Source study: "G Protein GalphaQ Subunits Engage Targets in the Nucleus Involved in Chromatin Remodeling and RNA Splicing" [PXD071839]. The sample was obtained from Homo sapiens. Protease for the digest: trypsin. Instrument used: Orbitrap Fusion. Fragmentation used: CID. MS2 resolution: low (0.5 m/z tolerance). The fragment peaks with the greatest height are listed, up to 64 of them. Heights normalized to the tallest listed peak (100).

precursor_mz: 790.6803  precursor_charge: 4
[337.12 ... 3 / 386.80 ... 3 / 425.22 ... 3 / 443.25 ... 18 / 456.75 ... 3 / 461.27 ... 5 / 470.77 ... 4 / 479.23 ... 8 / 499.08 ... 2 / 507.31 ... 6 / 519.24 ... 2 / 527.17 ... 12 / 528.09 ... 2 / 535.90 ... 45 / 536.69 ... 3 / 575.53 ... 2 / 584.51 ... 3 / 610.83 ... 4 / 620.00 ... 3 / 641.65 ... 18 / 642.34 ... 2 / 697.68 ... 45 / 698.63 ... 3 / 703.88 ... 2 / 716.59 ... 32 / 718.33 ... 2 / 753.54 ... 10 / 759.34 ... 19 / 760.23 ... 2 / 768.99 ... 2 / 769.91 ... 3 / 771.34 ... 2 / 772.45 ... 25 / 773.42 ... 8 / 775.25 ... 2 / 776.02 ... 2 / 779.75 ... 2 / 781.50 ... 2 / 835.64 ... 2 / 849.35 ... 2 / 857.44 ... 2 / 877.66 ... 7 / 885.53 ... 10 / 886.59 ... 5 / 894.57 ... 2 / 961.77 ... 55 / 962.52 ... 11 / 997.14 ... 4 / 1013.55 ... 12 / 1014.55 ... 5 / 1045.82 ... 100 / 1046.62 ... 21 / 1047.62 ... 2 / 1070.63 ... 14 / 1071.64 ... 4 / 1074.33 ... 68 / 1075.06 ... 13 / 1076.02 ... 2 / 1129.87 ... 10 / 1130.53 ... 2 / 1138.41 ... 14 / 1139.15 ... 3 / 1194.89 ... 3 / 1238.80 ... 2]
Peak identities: 718.33 = y6; 877.66 = y16++; 961.77 = y18++; 641.65 = y18+++; 997.14 = y19++; 1045.82 = y20++; 697.68 = y20+++; 1074.33 = y21++; 716.59 = y21+++; 1138.41 = y22++; 759.34 = y22+++; 1194.89 = y23++; 479.23 = b2; 772.45 = b5; 885.53 = b6; 443.25 = b6++; 1013.55 = b7; 1070.63 = b8; 535.90 = b8++; 461.27 = b2-H2O; 773.42 = b5 iso1; 886.59 = b6 iso1; 1014.55 = b7 iso1; 1071.64 = b8 iso1
Putative peptide: (tmtpro)-SSPPVLQGPAPAGFSQHPGLLVPHTHAR
Confidence in the match: 0.90
Lower-ranked matches: none
Mods: a TMTpro tag on the N-terminus
Molecular formula: C137[13C]7H224N40[15N]2O38
Precursor mass error: -4.5 ppm
Share of listed intensity explained: 77%
From protein: Protein transport protein Sec16A (SEC16A, O15027)
Location: 73-100
Organism: Homo sapiens